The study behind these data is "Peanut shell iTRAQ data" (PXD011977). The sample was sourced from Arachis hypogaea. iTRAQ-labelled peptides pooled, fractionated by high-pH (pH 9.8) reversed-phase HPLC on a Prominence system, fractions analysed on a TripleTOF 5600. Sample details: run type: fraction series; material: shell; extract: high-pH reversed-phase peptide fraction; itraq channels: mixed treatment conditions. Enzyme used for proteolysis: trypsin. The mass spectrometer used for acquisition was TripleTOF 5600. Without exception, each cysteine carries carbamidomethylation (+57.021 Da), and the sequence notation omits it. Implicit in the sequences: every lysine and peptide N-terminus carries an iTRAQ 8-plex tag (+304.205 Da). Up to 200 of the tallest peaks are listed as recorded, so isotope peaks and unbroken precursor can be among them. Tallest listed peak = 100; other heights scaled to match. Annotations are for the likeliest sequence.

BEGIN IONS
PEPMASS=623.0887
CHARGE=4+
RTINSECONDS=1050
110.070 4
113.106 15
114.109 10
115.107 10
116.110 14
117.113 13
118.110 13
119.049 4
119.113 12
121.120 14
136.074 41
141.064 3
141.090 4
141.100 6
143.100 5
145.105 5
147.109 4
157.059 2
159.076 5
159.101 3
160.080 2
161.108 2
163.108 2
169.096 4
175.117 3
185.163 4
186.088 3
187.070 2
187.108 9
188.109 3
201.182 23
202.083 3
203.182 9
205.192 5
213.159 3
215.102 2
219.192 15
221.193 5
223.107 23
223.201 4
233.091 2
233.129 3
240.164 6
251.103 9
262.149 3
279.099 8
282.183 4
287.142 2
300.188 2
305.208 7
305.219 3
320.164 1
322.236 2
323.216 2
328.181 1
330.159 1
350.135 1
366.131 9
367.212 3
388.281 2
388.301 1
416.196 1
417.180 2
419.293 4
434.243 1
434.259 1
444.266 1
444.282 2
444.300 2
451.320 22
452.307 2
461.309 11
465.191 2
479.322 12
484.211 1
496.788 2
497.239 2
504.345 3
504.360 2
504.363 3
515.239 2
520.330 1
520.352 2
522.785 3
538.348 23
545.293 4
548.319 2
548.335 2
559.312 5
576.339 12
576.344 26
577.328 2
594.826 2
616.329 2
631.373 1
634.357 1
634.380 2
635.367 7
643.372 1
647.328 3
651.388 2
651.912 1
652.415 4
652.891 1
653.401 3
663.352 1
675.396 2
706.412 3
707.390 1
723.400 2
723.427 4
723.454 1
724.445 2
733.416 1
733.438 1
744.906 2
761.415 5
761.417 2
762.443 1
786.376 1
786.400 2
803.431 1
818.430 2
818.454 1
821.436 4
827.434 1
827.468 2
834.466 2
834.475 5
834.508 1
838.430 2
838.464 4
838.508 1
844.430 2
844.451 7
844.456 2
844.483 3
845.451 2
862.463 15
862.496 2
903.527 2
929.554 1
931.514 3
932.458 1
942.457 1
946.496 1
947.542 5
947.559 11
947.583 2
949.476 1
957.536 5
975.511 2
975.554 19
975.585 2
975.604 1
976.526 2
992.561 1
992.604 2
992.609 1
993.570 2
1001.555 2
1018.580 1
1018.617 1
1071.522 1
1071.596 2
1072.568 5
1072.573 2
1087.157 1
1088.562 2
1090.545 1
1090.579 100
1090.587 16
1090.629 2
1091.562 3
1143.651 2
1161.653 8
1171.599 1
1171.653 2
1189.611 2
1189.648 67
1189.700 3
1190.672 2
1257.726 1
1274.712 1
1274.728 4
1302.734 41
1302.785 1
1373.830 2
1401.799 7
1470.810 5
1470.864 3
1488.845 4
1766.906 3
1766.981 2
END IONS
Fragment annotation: tag reporter = 113.106, tag reporter = 114.109, tag reporter = 115.107, tag reporter = 116.110, tag reporter = 117.113, tag reporter = 118.110, tag reporter = 119.113, tag reporter = 121.120, immonium Y = 136.074, int(DA-CO) = 159.076, int(VS-H2O) = 169.096, int(VL-CO) = 185.163, int(GQ) = 186.088, int(DA) = 187.070, int(VS) = 187.108, int(VS) 13C = 188.109, int(NS) = 202.083, int(VL) = 213.159, int(N(deam)V) = 215.102, int(SY-CO) = 223.107, int(SY-H2O) = 233.091, int(SY) = 251.103, int(YD) = 279.099, int(YDA) = 350.135, int(SYD) = 366.131, y1 = 451.320, b1 = 461.309, y2-H2O = 520.330, y2 = 538.348, a2 = 548.335, b2-NH3 = 559.312, b2 = 576.339, b3-NH3 = 616.329, y3-H2O = 634.380, y3-NH3 = 635.367, y4-NH3 = 706.412, y4 = 723.427, b11(2+) = 744.906, b4 = 761.417, y5-NH3 = 821.436, a5 = 834.475, y5 = 838.464, b5-H2O = 844.451, b5-H2O 13C = 845.451, b5 = 862.463, a6 = 947.559, b6-H2O = 957.536, b6 = 975.554, y7-NH3 = 1071.522, b7-H2O = 1072.568, y7 = 1088.562, b7 = 1090.579, a8 = 1161.653, b8-H2O = 1171.653, b8 = 1189.648, a9 = 1274.728, b9 = 1302.734, b10 = 1401.799, b11-H2O = 1470.810, b11 = 1488.845, b13 = 1766.906
Leading candidate: RN(deam)GQTLN(deam)VLVSYDANSK
Estimated probability: 0.99
Could also be: nothing close
Error: -5.1 ppm
Matched intensity: 63%
Backbone bonds with an ion: 14 of 16
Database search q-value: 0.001
Measured neutral mass: 2488.326 Da
Residues the ladder does not order: G3-Q4, A14-N15